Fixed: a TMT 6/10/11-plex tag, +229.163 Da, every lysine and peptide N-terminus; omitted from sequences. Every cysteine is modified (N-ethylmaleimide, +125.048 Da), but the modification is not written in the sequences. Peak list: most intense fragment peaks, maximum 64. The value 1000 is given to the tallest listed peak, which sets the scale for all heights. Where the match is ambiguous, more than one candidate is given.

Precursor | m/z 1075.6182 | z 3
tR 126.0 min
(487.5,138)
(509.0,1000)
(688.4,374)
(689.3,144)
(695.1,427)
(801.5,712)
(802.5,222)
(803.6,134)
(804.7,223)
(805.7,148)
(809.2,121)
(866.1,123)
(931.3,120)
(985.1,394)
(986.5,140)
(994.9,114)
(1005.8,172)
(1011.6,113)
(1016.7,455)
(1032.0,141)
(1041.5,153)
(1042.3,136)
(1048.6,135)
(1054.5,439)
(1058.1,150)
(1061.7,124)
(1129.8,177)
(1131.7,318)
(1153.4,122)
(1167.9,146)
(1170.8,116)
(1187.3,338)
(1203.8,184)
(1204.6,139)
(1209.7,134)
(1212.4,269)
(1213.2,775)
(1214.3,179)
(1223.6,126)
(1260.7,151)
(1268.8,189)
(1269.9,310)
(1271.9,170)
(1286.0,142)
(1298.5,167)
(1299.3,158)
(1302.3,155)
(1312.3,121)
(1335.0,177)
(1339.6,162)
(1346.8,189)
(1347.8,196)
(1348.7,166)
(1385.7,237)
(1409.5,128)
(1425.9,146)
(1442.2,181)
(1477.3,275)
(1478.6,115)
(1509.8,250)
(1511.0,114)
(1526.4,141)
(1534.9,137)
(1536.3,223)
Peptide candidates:
1. IITMLPSSMNAVEVYSGAN[Deamidated]GILKK: 98%
Theoretical neutral mass: 3223.8169 Da
Intensity explained: 40%
Cleavages seen: 10 of 23
Protein's organism: Mus musculus
Measured neutral mass: 3223.833 Da
Residues whose order the peaks leave open: I1-I2, P6-M9, N10-A11, V12-V14, S16-A18, G20-K24
Fragment ions:
509.0	y5++
801.5	b5
1016.7	y5
1054.5	b8-H2O
695.1	b11++
688.4	b4
1131.7	y6
1509.8	y10
1385.7	y22++
802.5	b5 M+1
1347.8	y9 M+1
1346.8	y9
1203.8	b9 or y19-H2O++
1335.0	y21++
689.3	b4 M+1
1511.0	y10 M+1
1011.6	y15++

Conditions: Sampled organism(s): Mus musculus. Proteins were cut into peptides with trypsin. Fragmentation: CID; instrument: LTQ Orbitrap Velos. MS2 resolution: low (0.5 m/z tolerance).